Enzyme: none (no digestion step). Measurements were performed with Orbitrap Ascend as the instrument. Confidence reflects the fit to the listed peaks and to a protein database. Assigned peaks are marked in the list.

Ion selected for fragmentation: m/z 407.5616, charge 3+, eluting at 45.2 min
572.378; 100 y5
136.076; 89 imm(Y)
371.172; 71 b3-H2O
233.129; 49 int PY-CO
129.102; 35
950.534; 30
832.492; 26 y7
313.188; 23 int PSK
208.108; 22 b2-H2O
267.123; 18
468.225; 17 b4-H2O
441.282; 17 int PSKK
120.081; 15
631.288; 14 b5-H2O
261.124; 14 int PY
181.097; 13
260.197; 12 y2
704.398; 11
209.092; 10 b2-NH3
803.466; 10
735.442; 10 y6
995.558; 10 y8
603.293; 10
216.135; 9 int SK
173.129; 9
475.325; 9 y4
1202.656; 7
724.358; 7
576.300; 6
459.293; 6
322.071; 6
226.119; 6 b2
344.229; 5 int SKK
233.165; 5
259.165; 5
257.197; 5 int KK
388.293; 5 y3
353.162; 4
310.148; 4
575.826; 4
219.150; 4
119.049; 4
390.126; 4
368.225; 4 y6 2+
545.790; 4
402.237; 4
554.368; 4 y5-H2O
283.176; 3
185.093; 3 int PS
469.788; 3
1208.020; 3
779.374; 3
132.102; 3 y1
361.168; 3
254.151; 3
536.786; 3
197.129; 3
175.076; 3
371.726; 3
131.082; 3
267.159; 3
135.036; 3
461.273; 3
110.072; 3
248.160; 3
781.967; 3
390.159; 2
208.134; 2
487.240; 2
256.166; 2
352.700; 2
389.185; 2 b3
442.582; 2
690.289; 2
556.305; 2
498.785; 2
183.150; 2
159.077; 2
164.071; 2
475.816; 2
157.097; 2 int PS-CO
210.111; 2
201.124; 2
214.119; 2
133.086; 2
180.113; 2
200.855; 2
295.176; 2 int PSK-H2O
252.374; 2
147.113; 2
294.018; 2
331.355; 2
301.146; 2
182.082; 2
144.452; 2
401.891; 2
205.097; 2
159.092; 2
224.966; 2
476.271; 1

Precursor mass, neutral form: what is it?
Computed: 1219.663 Da. Method: (m/z − 1.00728) × 3.

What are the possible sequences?
QPYPYPSKKL [99%]
Another precursor seems to contribute: ASIFVKDNVTK, 3+, precursor 407.90. Ions: y1 147.113, b2 159.077, y2 248.160, y4 461.273, y5 576.300, y6 704.398, y7 803.466, y8 950.534